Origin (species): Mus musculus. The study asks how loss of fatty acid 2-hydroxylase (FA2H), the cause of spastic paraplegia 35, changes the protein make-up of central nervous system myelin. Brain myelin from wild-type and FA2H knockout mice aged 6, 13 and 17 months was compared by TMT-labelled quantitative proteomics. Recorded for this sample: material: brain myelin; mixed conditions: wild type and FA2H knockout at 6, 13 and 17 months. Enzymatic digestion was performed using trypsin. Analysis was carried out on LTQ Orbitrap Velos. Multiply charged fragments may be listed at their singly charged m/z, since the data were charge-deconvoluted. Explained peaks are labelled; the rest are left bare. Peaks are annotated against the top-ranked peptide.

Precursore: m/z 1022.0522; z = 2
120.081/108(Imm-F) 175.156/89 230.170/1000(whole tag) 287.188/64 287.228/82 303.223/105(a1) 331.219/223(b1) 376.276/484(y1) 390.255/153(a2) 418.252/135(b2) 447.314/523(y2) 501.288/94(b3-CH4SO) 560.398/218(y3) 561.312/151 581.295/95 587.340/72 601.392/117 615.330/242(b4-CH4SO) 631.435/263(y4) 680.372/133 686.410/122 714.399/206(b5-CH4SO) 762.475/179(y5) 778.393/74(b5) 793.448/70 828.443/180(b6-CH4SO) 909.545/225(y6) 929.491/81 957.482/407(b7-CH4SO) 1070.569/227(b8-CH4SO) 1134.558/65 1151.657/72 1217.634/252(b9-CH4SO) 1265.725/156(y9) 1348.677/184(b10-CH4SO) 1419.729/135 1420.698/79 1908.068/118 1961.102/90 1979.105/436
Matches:
  [TMT6plex]-TSM[Oxidation]NVNEIFMAIAK[TMT6plex] (prob. 99%)
Modifications: a TMT 6/10/11-plex tag on the N-terminus, oxidation on M3 and a TMT 6/10/11-plex tag on K14 | Elemental formula: C84[13C]8H153N19[15N]2O26S2 | Calculated monoisotopic mass: 2042.0946 Da | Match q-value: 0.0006 | Protein match: Ras-related protein Rab-5A (Rab5a, Q9CQD1) | Residues: 166-179 | Species: Mus musculus | Precursor neutral mass: 2042.090 Da